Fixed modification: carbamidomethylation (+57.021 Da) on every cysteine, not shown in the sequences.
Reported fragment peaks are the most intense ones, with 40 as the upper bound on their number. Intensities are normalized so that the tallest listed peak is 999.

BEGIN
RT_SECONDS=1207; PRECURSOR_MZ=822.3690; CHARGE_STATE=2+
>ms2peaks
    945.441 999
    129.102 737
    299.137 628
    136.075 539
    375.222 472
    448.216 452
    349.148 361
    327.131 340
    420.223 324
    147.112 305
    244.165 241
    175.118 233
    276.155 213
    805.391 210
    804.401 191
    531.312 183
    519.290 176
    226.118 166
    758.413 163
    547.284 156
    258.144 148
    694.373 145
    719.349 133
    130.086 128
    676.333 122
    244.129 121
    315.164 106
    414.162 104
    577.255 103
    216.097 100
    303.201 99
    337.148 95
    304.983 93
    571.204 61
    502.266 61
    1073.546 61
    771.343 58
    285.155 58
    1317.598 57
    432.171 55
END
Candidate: YYEDKPEGGACAGVK - fairly high
Mods: only the fixed ones; Chemical formula: C71H106N18O25S; Calculated monoisotopic mass: 1642.7297 Da; Share of listed intensity explained: 45%; Cleavages seen: 6 of 14; Neutral mass: 1642.723 Da
Labelled peaks:
| m/z | ion |
|---|---|
| 129.10 | y1-H2O |
| 130.09 | y1-NH3 |
| 136.08 | immonium Y |
| 147.11 | y1 |
| 299.14 | a2 |
| 303.20 | y3 |
| 327.13 | b2 |
| 571.20 | b4 |
| 719.35 | y8 |
| 945.44 | y10 |
| 1073.55 | y11 |
| 1317.60 | y13 |

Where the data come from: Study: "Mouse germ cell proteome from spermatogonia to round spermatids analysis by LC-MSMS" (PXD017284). Sample origin: Mus musculus. Lysis in urea/thiourea/SDS buffer, DTT reduction, IAM alkylation, trypsin digestion; high-pH reversed-phase fractionation into five fractions; Ultimate 3000 nanoLC with Q Exactive HF data-dependent MS/MS. The sample: material: male germ cells; fraction: fraction 1. enzyme=trypsin. Which instrument and fragmentation? Q Exactive HF and HCD.